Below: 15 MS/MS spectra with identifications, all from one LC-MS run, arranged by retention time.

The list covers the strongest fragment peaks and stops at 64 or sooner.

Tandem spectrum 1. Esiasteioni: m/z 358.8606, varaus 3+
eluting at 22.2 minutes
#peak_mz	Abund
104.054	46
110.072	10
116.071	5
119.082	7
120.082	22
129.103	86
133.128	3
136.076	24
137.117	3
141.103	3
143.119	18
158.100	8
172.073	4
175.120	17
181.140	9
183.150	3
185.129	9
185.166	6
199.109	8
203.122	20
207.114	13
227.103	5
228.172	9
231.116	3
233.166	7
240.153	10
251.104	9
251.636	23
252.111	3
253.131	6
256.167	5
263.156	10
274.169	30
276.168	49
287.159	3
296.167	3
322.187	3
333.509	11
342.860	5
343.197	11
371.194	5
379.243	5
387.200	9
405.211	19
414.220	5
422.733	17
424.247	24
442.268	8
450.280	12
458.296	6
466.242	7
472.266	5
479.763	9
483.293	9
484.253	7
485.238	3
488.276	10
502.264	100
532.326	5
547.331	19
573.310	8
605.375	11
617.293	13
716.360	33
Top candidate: MVKVDPETR (almost certain)
Peak assignments:
104.054	Imm-M
175.120	y1
199.109	int. PE-CO
203.122	a2
227.103	int. PE
228.172	int. VK
231.116	b2
251.636	y4 2+
276.168	y2
287.159	b5 2+
343.197	int. KVD
387.200	y3-H2O
405.211	y3
414.220	y7-NH3 2+
422.733	y7 2+
442.268	int. VKVD
472.266	y8 2+
484.253	y4-H2O
485.238	y4-NH3
502.264	y4
573.310	b5
617.293	y5
716.360	y6

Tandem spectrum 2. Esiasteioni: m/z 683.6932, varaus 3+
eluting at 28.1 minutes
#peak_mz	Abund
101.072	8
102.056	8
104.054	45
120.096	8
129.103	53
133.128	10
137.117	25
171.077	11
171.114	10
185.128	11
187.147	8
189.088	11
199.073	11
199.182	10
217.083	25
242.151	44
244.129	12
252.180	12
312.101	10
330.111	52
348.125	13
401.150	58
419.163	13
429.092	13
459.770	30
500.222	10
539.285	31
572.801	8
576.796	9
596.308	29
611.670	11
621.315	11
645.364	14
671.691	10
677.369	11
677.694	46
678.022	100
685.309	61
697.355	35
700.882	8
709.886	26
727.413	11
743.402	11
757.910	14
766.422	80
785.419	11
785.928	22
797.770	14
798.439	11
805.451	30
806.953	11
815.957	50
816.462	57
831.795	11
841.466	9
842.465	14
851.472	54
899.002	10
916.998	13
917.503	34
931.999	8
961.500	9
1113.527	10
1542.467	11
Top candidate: ESMAVLEKQDISDKKAEK (highly likely)
Peak assignments:
101.072	Imm-Q
102.056	a1
104.054	Imm-M
129.103	y1-H2O
171.114	int. AV
189.088	a2
199.073	b2-H2O
217.083	b2
244.129	int. DK
330.111	b3-H2O
348.125	b3
401.150	b4-H2O
419.163	b4
459.770	y8 2+
500.222	b5-H2O
572.801	y10-NH3 2+
611.670	y16 3+
645.364	y11 2+
677.694	precursor-H2O 3+
678.022	precursor-NH3 3+
700.882	y12-H2O 2+
709.886	y12 2+
757.910	y13-NH3 2+
766.422	y13 2+
805.451	y7
806.953	y14-H2O 2+
815.957	y14 2+
816.462	y14 2+ 13C
842.465	y15-H2O 2+
851.472	y15 2+
916.998	y16 2+
1113.527	b10-H2O

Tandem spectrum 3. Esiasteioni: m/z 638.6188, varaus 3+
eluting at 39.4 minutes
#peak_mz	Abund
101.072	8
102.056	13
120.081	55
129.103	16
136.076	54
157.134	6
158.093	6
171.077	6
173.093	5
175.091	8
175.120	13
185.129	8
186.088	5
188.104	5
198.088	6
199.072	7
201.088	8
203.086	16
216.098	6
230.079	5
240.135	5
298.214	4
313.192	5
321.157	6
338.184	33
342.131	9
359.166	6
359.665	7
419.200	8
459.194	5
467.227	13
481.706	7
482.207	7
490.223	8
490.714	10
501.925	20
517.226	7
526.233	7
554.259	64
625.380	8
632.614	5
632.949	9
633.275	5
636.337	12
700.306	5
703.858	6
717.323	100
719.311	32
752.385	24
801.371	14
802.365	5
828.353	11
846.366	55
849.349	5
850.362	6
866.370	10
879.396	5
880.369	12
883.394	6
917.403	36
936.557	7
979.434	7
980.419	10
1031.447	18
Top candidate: QSYKNDFNAEYSEYR (almost certain)
Peak assignments:
101.072	a1
102.056	Imm-E
120.081	Imm-F
136.076	Imm-Y
158.093	y1-NH3
173.093	int. AE-CO
175.120	y1
186.088	int. NA
188.104	a2
198.088	b2-H2O
199.072	b2-NH3
201.088	int. AE
216.098	b2
230.079	int. ND
321.157	y2-NH3
338.184	y2
359.166	y5 2+
359.665	b6-H2O 2+
467.227	y3
490.714	b8-NH3 2+
526.233	b9-NH3 2+
554.259	y4
632.614	precursor-H2O 3+
632.949	precursor-H2O 3+ 13C
717.323	y5
828.353	y6-H2O
846.366	y6
866.370	b7-NH3
883.394	b7
917.403	y7
979.434	b8-H2O
980.419	b8-NH3
1031.447	y8

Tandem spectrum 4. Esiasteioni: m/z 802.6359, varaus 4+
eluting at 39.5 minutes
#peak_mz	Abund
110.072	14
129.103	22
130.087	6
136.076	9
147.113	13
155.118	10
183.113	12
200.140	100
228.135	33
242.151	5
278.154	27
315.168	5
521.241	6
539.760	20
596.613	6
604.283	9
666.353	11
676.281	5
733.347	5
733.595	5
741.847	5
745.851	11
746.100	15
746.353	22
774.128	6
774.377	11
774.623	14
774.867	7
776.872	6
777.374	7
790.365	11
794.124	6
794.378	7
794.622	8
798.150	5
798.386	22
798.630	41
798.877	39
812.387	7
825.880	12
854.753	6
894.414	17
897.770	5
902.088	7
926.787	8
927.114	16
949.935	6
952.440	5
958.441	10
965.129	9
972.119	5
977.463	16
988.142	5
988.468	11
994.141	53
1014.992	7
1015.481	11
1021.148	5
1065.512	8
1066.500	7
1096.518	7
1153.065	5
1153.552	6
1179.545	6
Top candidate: NLSDSEKELYIQHAKEDETRYHNEMK (almost certain)
Peak assignments:
110.072	Imm-H
129.103	y1-H2O
130.087	y1-NH3
136.076	Imm-Y
147.113	y1
200.140	a2
228.135	b2
242.151	int. IQ
278.154	y2
315.168	b3
521.241	y4
539.760	y8 2+
596.613	y14 3+
604.283	y9 2+
745.851	y24 4+
746.100	y24 4+ 13C
746.353	y24 4+ 13C2
774.128	y25 4+
774.377	b7
790.365	y12 2+
798.386	precursor-NH3 4+
798.630	precursor-NH3 4+ 13C
798.877	precursor-NH3 4+ 13C2
825.880	y13 2+
854.753	y20 3+
894.414	y14 2+
897.770	y21 3+
926.787	y22 3+
927.114	y22 3+ 13C
949.935	y15-NH3 2+
958.441	y15 2+
965.129	y23 3+
977.463	y7
994.141	y24 3+
1014.992	y16 2+
1021.148	b25 3+
1065.512	b18 2+
1096.518	y17 2+
1153.065	y18 2+
1179.545	b10

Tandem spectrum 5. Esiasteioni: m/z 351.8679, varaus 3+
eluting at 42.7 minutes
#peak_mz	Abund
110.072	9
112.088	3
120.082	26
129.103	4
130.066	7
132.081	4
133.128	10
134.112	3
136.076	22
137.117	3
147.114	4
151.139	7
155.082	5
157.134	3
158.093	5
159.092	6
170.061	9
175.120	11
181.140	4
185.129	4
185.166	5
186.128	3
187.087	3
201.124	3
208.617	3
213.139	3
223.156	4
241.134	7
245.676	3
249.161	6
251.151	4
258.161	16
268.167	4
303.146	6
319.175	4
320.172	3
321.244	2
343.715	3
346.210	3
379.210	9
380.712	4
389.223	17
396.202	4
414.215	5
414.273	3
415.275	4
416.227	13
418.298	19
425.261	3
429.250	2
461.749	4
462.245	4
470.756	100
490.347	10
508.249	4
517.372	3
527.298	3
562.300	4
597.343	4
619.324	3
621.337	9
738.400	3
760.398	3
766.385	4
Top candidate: LYRLEGFR (almost certain)
Peak assignments:
112.088	Imm-R-NH3
120.082	Imm-F
136.076	Imm-Y
158.093	y1-NH3
175.120	y1
208.617	b3-NH3 2+
249.161	a2
320.172	int. YR
379.210	y3
380.712	y6-NH3 2+
389.223	y6 2+
416.227	b3-NH3
461.749	y7-H2O 2+
462.245	y7-NH3 2+
470.756	y7 2+
508.249	y4
527.298	precursor 2+
562.300	int. YRLE
621.337	y5

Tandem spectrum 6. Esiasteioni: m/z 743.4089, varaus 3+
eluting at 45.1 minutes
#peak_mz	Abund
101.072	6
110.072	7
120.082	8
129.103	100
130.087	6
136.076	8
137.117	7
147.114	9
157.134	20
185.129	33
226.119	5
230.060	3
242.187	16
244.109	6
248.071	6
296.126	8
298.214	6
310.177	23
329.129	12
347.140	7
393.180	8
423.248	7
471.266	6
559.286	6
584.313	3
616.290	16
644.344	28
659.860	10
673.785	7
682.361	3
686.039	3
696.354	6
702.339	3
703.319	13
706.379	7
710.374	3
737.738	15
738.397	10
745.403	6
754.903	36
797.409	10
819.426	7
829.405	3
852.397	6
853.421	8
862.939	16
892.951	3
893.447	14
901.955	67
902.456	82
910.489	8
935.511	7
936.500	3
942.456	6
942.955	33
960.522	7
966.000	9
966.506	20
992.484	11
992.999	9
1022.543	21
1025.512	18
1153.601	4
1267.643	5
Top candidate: LAIKPFYQNKDITKEEYK (almost certain)
Peak assignments:
101.072	Imm-Q
120.082	Imm-F
129.103	y1-H2O
130.087	y1-NH3
136.076	Imm-Y
147.114	y1
157.134	a2
185.129	b2
298.214	b3
310.177	y2
659.860	b11 2+
696.354	y5
737.738	precursor-NH3 3+
797.409	y6
853.421	y13 2+
892.951	y14-H2O 2+
893.447	y7-NH3
901.955	y14 2+
902.456	y14 2+ 13C
910.489	y7
966.000	y15 2+
966.506	y15 2+ 13C
1022.543	y16 2+
1025.512	y8
1153.601	y9
1267.643	y10

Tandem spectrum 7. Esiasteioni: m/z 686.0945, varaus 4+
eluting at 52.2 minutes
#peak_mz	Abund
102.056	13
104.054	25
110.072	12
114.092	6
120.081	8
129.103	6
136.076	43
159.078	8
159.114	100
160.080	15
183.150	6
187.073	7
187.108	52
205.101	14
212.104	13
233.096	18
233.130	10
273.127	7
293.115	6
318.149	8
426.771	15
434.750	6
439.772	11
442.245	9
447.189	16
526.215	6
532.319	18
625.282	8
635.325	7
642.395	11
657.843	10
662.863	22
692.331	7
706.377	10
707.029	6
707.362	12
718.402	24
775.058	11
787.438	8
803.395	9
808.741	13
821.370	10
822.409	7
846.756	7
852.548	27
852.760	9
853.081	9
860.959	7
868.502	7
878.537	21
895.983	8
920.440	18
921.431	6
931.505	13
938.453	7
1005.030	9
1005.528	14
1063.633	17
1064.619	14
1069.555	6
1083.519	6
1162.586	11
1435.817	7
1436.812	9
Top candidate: SVMTGEQM[+15.9949]AAFHPSSTPNPLERPIK (highly likely)
Peak assignments:
102.056	Imm-E
104.054	Imm-M
110.072	Imm-H
120.081	Imm-F
129.103	y1-H2O
159.078	int. TG
159.114	a2
187.073	int. GE
187.108	b2
205.101	int. MT-CO
212.104	int. PN
233.096	int. MT
318.149	b3
426.771	y7 2+
532.319	y9 2+
642.395	y5
718.402	y13 2+
775.058	y21 3+
808.741	y22 3+
895.983	y16 2+
931.505	y17 2+
1005.030	y18 2+
1005.528	y18 2+ 13C
1063.633	y9

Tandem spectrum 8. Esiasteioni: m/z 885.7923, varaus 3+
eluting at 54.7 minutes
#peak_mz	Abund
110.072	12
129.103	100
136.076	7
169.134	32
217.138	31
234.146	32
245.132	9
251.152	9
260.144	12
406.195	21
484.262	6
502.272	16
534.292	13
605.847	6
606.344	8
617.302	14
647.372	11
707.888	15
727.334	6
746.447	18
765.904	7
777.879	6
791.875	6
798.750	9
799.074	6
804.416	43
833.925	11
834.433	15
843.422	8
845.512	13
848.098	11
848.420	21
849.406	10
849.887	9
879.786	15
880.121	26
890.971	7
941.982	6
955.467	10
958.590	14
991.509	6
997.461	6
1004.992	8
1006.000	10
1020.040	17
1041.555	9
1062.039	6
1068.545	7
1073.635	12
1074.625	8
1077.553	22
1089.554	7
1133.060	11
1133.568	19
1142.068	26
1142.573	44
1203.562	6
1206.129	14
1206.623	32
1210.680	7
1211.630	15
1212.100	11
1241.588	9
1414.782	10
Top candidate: LMKEDGTTLHDGFHDLVVLKGDSK (almost certain)
Peak assignments:
110.072	Imm-H
129.103	y1-H2O
217.138	a2
234.146	y2
245.132	b2
251.152	int. LH
260.144	int. MK
406.195	y4
484.262	b4-H2O
502.272	b4
534.292	y5
605.847	y11 2+
606.344	y11 2+ 13C
617.302	b5
647.372	y6
707.888	y13 2+
746.447	y7
791.875	b14 2+
804.416	y22 3+
833.925	y15 2+
834.433	y15 2+ 13C
845.512	y8
848.098	y23 3+
879.786	precursor-H2O 3+
880.121	precursor-NH3 3+
955.467	b17 2+
958.590	y9
991.509	y18 2+
1004.992	b18 2+
1020.040	y19 2+
1068.545	y20-H2O 2+
1073.635	y10
1077.553	y20 2+
1133.060	y21-H2O 2+
1133.568	y21-NH3 2+
1142.068	y21 2+
1142.573	y21 2+ 13C
1206.129	y22 2+
1206.623	y22 2+ 13C
1210.680	y11
1211.630	b22 2+
1241.588	b11
1414.782	y13

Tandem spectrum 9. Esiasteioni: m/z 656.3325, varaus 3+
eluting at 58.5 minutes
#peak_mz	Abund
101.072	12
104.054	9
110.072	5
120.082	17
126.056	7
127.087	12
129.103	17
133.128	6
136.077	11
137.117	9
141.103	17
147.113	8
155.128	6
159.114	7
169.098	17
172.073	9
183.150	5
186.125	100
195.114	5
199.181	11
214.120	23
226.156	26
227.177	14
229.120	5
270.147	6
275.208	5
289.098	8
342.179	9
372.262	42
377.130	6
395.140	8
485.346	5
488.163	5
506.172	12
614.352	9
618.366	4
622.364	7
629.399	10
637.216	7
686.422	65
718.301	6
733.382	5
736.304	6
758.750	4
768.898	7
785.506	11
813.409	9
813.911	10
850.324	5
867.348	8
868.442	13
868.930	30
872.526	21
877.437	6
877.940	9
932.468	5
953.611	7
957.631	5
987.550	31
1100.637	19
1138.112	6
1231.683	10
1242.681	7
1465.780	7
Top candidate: NVQC[+57.0215]SFMLDSVGGSLPKK (almost certain)
Peak assignments:
101.072	Imm-Q
104.054	Imm-M
120.082	Imm-F
129.103	y1-H2O
147.113	y1
186.125	a2
214.120	b2
226.156	int. PK
229.120	int. LD
275.208	y2
289.098	int. QC[+57.0215]
342.179	b3
372.262	y3
377.130	int. C[+57.0215]SF-H2O
395.140	int. C[+57.0215]SF
485.346	y4
629.399	y6
686.422	y7
718.301	b6-H2O
736.304	b6
813.409	y15 2+
813.911	y15 2+ 13C
850.324	b7-NH3
867.348	b7
868.930	y16-NH3 2+
872.526	y9
877.437	y16 2+
877.940	y16 2+ 13C
987.550	y10
1100.637	y11
1231.683	y12
1465.780	y14

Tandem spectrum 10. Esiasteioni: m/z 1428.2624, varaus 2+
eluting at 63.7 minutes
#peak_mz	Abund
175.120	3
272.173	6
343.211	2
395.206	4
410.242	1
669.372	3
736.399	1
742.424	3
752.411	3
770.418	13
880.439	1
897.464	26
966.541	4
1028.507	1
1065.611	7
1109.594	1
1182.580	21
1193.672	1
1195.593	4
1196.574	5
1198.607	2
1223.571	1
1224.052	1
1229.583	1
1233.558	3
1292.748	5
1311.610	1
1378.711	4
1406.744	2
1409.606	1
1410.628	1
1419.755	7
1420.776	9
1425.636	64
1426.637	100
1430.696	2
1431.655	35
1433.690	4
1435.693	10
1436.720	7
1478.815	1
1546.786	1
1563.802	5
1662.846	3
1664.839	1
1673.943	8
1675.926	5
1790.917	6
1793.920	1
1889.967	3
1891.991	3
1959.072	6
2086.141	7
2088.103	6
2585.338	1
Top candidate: KAVQGGGATPVVGAVQGPVPGMPPMTQAPR (highly likely)
Peak assignments:
175.120	y1
272.173	y2
343.211	y3
410.242	b4-NH3
669.372	b8
742.424	a9
752.411	b9-H2O
770.418	b9
880.439	y8-NH3
897.464	y8
966.541	b11
1028.507	y9
1065.611	b12
1182.580	y11
1193.672	b14
1292.748	b15
1378.711	y13
1419.755	precursor-NH3 2+
1563.802	y15
1662.846	y16
1673.943	b19
1790.917	y18
1889.967	y19
1959.072	b22

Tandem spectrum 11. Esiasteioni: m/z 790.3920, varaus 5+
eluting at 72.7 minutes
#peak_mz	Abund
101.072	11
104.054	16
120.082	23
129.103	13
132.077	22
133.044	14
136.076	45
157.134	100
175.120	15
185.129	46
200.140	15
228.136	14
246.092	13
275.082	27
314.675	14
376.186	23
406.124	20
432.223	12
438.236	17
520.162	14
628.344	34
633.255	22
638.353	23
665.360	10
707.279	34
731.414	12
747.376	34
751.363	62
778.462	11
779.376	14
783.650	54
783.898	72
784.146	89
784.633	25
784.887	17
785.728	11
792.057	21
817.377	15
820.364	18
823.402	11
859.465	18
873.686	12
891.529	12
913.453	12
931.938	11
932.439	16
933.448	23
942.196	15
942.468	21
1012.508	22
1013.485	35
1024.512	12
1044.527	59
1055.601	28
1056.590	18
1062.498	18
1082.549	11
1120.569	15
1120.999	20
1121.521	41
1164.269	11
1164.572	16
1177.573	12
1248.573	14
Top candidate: ALNC[+57.0215]MNLPPDKVQLLSQYDNEKKWELIC[+57.0215]DQER (highly likely)
Peak assignments:
101.072	Imm-Q
104.054	Imm-M
133.044	Imm-C(cam)
136.076	Imm-Y
157.134	a2
175.120	y1
185.129	b2
406.124	int. NC[+57.0215]M
432.223	y3
438.236	int. PPDK
665.360	int. PPDKVQ
707.279	y5
817.377	b7
820.364	y6
931.938	y14 2+
932.439	y14 2+ 13C
933.448	y7
1013.485	y15 2+
1044.527	y25 3+
1062.498	y8
1177.573	y18 2+
1248.573	y9

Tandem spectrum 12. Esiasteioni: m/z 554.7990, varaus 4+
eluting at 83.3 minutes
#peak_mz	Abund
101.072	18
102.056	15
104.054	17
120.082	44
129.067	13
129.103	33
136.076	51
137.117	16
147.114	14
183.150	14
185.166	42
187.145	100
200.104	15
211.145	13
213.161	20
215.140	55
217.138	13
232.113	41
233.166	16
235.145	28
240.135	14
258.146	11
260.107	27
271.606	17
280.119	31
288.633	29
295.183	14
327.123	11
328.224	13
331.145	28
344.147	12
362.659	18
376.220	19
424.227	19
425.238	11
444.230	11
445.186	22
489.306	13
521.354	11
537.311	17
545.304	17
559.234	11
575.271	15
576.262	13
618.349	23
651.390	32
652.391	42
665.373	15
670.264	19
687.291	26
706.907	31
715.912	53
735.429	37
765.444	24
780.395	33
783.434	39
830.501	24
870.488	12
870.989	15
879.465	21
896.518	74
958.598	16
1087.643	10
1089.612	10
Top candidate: C[+57.0215]VANNQVETLEKLVELTQK (almost certain)
Peak assignments:
101.072	Imm-Q
102.056	Imm-E
129.103	y1-H2O
147.114	y1
232.113	a2
258.146	y2-NH3
260.107	b2
331.145	b3
376.220	y3
445.186	b4
489.306	y4
559.234	b5
618.349	y5
651.390	y11 2+
670.264	b6-NH3
687.291	b6
706.907	y12-H2O 2+
715.912	y12 2+
765.444	y13 2+
830.501	y7
958.598	y8
1087.643	y9

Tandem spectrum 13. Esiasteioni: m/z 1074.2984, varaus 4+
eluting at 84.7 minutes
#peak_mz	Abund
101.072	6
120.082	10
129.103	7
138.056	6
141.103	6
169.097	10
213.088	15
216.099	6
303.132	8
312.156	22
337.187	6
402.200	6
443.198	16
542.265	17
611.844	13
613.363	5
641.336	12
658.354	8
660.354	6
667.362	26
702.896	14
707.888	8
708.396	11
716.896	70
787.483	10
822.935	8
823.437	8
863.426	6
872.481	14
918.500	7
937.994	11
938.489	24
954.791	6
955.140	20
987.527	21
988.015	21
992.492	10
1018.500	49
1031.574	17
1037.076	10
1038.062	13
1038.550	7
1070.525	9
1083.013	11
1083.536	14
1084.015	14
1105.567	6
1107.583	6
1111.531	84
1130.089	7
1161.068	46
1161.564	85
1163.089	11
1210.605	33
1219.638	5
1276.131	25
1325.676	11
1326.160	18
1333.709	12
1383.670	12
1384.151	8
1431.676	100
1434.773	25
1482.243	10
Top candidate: KKSPASTFALSSQVPDVMVVGEPTLMGGEFGDEDERLITR (highly likely)
Peak assignments:
101.072	Imm-Q
120.082	Imm-F
129.103	b2 2+
141.103	int. PA-CO
169.097	int. PA
213.088	int. PD
216.099	int. SQ
303.132	int. SSQ
312.156	int. VPD
402.200	int. SSQV
443.198	int. PDVM
542.265	int. PDVMV
641.336	int. PDVMVV
658.354	b13-H2O 2+
667.362	b13 2+
707.888	b14-H2O 2+
708.396	b14-NH3 2+
716.896	b14 2+
787.483	y6
822.935	b16 2+
823.437	b16 2+ 13C
872.481	b17 2+
918.500	b9
937.994	b18 2+
954.791	y26 3+
987.527	b19 2+
1018.500	y18 2+
1031.574	b10
1037.076	b20 2+
1083.013	y19 2+
1111.531	y20 2+
1130.089	b22 2+
1161.068	y21 2+
1161.564	y21 2+ 13C
1210.605	y22 2+
1276.131	y23 2+
1325.676	y24 2+
1333.709	b13
1431.676	y26 2+

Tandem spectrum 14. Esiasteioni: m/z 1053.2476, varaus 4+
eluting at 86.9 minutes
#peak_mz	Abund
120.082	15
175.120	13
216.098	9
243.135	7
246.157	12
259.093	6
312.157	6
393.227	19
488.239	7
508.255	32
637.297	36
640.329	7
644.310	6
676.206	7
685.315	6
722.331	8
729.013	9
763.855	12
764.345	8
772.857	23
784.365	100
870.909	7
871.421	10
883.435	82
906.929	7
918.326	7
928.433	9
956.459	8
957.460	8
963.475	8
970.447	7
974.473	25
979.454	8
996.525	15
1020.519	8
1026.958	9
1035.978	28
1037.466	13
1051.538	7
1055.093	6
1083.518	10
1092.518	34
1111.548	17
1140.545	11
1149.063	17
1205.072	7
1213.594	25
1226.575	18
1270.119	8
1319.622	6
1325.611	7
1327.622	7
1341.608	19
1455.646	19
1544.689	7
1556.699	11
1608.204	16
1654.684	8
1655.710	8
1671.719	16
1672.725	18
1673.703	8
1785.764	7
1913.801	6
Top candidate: EEPPHREVPENETPVDTNLIELDTNDDDIVFEDFAR (almost certain)
Peak assignments:
120.082	Imm-F
175.120	y1
216.098	int. TN
243.135	int. IE
246.157	y2
259.093	b2
312.157	int. PVD
393.227	y3
508.255	y4
637.297	y5
640.329	int. PVDTNL
722.331	b12 2+
763.855	b13-H2O 2+
764.345	b13-NH3 2+
772.857	b13 2+
784.365	y6
870.909	b15 2+
883.435	y7
928.433	b16 2+
956.459	b8-H2O
957.460	b8-H2O 13C
970.447	b17-NH3 2+
974.473	b8
996.525	y8
1035.978	b18 2+
1083.518	b19-H2O 2+
1092.518	b19 2+
1111.548	y9
1140.545	b20-NH3 2+
1149.063	b20 2+
1205.072	b21-NH3 2+
1213.594	b21 2+
1226.575	y10
1270.119	b22 2+
1341.608	y11
1455.646	y12
1556.699	y13
1654.684	y14-NH3
1671.719	y14
1672.725	y14 13C

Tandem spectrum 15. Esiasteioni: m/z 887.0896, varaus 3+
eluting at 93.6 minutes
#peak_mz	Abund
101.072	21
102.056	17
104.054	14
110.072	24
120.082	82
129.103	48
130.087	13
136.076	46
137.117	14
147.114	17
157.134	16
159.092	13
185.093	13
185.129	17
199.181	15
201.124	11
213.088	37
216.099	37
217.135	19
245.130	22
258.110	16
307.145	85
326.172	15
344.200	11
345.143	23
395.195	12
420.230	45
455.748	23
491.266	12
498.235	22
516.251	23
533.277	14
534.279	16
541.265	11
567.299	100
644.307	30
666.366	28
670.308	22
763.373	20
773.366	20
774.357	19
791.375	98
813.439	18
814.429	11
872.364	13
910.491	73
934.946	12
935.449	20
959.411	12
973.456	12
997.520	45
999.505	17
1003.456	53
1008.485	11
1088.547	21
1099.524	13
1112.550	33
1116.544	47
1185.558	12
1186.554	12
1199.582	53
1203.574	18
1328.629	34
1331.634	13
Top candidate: [-17.0265]-QFKEQFPDISQESDSPFVFIC[+57.0215]K (almost certain)
Peak assignments:
101.072	Imm-Q
102.056	Imm-E
120.082	Imm-F
129.103	y1-H2O
130.087	y1-NH3
147.114	y1
185.093	int. SP
201.124	int. IS
213.088	int. PD
216.099	int. SQ
217.135	int. FP-CO
245.130	int. FP
258.110	int. EQ
307.145	y2
326.172	int. PDI
344.200	int. PFV
345.143	int. SQE
420.230	y3
455.748	y7 2+
491.266	int. PFVF
498.235	b4-H2O
516.251	b4
533.277	int. FKEQ
541.265	int. PDISQ
567.299	y4
644.307	b5
666.366	y5
670.308	int. PDISQE
773.366	b6-H2O
774.357	b13 2+
791.375	b6
813.439	y6
910.491	y7
934.946	y16 2+
935.449	y16 2+ 13C
997.520	y8
1003.456	b8
1008.485	y17 2+
1088.547	a9
1099.524	b9-NH3
1112.550	y9
1116.544	b9
1185.558	b10-H2O
1186.554	b10-NH3
1199.582	y10
1203.574	b10
1328.629	y11
1331.634	b11

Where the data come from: The sample is from Homo sapiens. Sample conditions: extract: whole proteome; method: triplex SILAC (light/medium/heavy), basic reversed-phase fractionation, Q Exactive; silac mix: light DMSO, medium lenalidomide 1 uM, heavy lenalidomide 10 uM; fraction: 14. Proteolysis: trypsin. Fragmentation mode: HCD.